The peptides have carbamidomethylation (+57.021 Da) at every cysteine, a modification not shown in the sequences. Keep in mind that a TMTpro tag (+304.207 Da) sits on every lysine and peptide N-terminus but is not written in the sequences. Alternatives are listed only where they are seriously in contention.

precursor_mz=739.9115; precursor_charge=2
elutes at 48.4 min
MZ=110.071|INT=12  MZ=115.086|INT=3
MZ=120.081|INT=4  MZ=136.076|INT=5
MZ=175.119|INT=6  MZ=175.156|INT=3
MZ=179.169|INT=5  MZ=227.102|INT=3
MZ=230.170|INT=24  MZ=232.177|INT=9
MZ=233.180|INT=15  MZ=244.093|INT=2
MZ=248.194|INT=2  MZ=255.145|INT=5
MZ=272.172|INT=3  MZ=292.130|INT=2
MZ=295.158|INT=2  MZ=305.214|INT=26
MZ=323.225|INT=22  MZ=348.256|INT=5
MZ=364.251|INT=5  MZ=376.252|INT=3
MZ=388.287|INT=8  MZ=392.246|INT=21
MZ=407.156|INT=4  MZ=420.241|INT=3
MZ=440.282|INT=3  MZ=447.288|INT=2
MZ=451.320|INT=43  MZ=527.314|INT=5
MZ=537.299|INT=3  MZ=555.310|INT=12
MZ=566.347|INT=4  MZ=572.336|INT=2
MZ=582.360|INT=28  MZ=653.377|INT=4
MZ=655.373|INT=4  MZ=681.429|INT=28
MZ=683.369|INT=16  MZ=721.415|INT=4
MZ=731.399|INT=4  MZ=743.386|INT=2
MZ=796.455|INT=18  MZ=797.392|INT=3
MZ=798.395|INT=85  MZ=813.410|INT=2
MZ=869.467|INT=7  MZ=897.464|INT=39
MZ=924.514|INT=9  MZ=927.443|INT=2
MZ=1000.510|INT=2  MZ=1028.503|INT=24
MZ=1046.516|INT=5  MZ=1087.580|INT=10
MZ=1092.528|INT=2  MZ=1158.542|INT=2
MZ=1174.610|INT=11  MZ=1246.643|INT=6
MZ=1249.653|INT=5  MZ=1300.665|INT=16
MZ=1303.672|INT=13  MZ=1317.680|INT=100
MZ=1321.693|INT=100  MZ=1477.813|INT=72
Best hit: SYQDVMK (confidence 99%)
Mods: only the fixed ones | Share of listed intensity explained: 44% | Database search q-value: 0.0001 | Measured neutral mass: 1477.808 Da | Residues the ladder does not order: none
Annotated peaks:
- y1, 451.320
- y2, 582.360
- y3, 681.429
- y4, 796.455
- y5, 924.514
- y6, 1087.580
- b1, 392.246
- b2, 555.310
- b3, 683.369
- b4, 798.395
- b5, 897.464
- b6, 1028.503
- b2-H2O, 537.299
- a1, 364.251
- a2, 527.314
- a3, 655.373
- a5, 869.467
- a6, 1000.510
- precursor-NH3 2+, 731.399
- YQD internal, 407.156
- imm Y, 136.076
- whole tag, 305.214

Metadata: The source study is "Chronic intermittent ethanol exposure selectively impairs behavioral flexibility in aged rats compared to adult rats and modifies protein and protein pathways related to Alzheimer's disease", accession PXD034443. The sample was obtained from Rattus norvegicus. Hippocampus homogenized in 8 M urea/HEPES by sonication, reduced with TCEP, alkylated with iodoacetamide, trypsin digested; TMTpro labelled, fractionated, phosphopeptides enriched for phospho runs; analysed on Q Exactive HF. Recorded for this sample: material: hippocampus; time: aged (70 weeks old at start); tmt mix: ethanol gavage and water gavage rats; fraction: 3. The protein sample was treated with trypsin for digestion. Instrument = Q Exactive HF.